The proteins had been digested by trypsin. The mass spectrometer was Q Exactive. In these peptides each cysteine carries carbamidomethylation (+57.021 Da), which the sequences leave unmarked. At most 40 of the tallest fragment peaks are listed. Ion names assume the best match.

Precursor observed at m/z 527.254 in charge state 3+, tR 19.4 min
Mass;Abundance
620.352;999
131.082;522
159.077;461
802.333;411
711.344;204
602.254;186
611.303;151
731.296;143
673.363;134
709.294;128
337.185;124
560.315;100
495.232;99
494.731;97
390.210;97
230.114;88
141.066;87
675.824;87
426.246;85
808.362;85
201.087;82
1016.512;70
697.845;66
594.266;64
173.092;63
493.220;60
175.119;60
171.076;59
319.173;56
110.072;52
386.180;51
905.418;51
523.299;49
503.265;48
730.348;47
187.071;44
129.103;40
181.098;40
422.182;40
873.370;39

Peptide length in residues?
16 residues long.

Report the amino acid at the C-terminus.
Arginine (R)

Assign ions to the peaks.
131.082: a2+; 141.066: b2-H2O+; 159.077: b2+; 173.092: internal AE-CO; 175.119: y1+; 187.071: internal EG; 201.087: internal AE; 230.114: b3+; 386.180: internal GGRD; 426.246: y4+; 503.265: y10++; 523.299: y5+; 611.303: y12++; 620.352: y6+; 675.824: y13++; 711.344: y14++

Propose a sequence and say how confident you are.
{"SAAESEGGRDPPPGPR": "99%"}
Probably mixed in: M(ox)PVDTACSR, 2+, precursor 526.73. Ions: 422.182: y3+; 493.220: y4+; 594.266: y5+; 709.294: y6+; 808.362: y7+; 905.418: y8+